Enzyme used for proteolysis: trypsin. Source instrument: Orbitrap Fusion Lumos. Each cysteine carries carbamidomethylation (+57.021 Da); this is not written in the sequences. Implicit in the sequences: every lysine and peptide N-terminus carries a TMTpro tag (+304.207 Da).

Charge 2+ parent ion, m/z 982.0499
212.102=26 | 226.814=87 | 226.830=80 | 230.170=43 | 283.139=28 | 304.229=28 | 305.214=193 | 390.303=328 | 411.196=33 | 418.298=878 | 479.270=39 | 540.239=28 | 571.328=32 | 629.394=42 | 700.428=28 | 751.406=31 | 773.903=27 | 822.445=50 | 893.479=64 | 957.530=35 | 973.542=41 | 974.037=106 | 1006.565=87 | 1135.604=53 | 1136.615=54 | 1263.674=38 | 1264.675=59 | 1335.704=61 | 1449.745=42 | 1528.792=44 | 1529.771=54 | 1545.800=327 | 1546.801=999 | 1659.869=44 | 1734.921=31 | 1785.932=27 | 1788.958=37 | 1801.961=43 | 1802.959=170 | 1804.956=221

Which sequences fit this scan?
{"LPNAQELAAFSTQLR": "confident"}

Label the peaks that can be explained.
751.41 [y6]; 822.45 [y7]; 893.48 [y8]; 1006.57 [y9]; 1135.60 [y10]; 1263.67 [y11]; 1545.80 [y14]; 418.30 [b1]; 629.39 [b3]; 700.43 [b4]; 957.53 [b6]; 1788.96 [b14]; 390.30 [a1]; 973.54 [precursor-NH3++]; 212.10 [internal PN]; 283.14 [internal PNA]; 411.20 [internal PNAQ]; 540.24 [internal PNAQE]; 305.21 [intact tag]; 1136.62 [y10 iso1]; 1264.68 [y11 iso1]

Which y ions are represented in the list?
y6, y7, y8, y9, y10, y11 and y14.

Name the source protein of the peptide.
Citrate synthase (citZ, Q6MQB4), residues 61 to 75.